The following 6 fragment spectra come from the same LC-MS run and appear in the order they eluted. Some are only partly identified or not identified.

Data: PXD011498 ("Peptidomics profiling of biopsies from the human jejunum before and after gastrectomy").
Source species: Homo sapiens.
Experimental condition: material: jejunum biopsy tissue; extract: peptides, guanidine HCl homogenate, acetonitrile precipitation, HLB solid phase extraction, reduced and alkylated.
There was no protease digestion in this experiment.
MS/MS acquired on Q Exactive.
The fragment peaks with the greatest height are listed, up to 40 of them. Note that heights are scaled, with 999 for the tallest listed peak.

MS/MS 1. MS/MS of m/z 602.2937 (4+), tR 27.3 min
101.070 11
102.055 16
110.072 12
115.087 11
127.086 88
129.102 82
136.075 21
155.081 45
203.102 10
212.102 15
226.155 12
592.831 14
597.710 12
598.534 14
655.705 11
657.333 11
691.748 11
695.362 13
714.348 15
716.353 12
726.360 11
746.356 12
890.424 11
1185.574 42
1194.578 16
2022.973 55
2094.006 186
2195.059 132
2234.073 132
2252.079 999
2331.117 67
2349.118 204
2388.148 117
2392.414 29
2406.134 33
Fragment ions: 714.348 [y6+] | 2022.973 [y18+] | 2094.006 [y19+ +A] | 2195.059 [y20+ +T] | 2252.079 [y21+ +G] | 2349.118 [y22+ +P] | 155.081 [b2+ +GP] | 212.102 [b3+ +G] | 890.424 [b18++] | 746.356 [y13-NH3++] | 2234.073 [y21-H2O+] | 2331.117 [y22-H2O+] | 127.086 [a2+] | 203.102 [int(TT)] | 136.075 [imm. Y]
Candidate: GPGTASRPSSSRSYVTTSTRTYS
Probability correct: 90%
Close rivals: -
Mass error: -4.7 ppm; Explained intensity: 80%; Bond coverage: 7 of 22; Precursor neutral mass: 2405.146 Da

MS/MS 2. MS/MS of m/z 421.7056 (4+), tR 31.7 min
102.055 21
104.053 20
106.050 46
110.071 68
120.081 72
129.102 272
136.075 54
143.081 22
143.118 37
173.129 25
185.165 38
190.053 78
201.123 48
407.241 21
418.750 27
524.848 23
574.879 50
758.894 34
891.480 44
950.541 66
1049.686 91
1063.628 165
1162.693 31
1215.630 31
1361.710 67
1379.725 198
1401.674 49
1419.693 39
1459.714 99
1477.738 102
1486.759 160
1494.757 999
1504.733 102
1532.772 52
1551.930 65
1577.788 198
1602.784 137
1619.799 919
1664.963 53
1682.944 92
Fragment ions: 106.050 [y1+ +S] | 1379.725 [y11+] | 1494.757 [y12+ +D] | 190.053 [b1+ +[Acetyl]-M[Oxidation]] | 201.123 [y2-H2O+] | 1215.630 [y10-NH3+] | 1361.710 [y11-H2O+] | 1477.738 [y12-NH3+] | 1401.674 [b11-CH4SO+] | 104.053 [imm. M] | 110.071 [imm. H] | 120.081 [imm. F]
Candidate: [Acetyl]-M[Oxidation]DFSRRSFHRSLS
Probability correct: 90%
Close rivals: -
Mass error: -0.8 ppm; Explained intensity: 38%; Bond coverage: 3 of 12; Precursor neutral mass: 1682.793 Da

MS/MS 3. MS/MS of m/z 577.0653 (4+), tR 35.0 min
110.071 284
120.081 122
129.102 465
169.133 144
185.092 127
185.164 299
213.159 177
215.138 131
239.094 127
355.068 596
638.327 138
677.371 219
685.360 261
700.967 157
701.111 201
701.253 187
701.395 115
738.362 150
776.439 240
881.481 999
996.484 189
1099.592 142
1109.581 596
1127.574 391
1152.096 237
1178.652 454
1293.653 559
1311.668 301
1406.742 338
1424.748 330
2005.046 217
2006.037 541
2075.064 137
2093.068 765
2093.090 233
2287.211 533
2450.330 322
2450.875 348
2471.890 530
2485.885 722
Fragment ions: 685.360 [y7+] | 881.481 [y9+ +PV] | 1178.652 [y12+ +PSL] | 1127.574 [b10+] | 1311.668 [b12+ +PS] | 1424.748 [b13+ +L] | 996.484 [b9-H2O+] | 1109.581 [b10-H2O+] | 1293.653 [b12-H2O+] | 1406.742 [b13-H2O+] | 1099.592 [a10+] | 110.071 [imm. H] | 120.081 [imm. F]
Candidate: EKKEGHFSALPSLPVGSHAKVS
Probability correct: 60%
Close rivals: -
Precursor neutral mass: 2304.232 Da

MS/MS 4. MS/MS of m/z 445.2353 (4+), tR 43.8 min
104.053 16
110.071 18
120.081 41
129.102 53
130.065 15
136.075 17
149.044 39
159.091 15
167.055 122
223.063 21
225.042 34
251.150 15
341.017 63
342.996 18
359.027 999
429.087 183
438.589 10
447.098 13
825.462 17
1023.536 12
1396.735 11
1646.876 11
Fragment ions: 825.462 [y6+] | 1396.735 [y11+] | 1646.876 [y13+ +LH] | 104.053 [imm. M] | 110.071 [imm. H] | 120.081 [imm. F] | 159.091 [imm. W]
Candidate: MLHWSQAVKFQKFQ
Probability correct: 60%
Close rivals: -
Precursor neutral mass: 1776.912 Da

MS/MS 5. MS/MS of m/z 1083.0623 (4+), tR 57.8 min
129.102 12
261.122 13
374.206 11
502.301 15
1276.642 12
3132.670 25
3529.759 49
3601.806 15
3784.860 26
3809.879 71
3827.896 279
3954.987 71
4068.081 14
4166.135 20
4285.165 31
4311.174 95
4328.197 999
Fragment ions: no ion series assigned
Candidate: not identified
Precursor neutral mass: 4328.220 Da

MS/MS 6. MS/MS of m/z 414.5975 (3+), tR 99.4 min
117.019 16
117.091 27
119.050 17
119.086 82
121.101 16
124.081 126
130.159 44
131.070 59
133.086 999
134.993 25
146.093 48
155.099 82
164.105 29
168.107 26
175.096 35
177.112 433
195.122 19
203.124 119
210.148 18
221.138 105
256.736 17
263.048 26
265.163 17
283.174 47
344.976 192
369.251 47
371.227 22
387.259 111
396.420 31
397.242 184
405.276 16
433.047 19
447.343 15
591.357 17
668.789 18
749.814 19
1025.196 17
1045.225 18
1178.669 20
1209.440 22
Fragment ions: no ion series assigned
Candidate: no reliable match
Precursor neutral mass: 1240.771 Da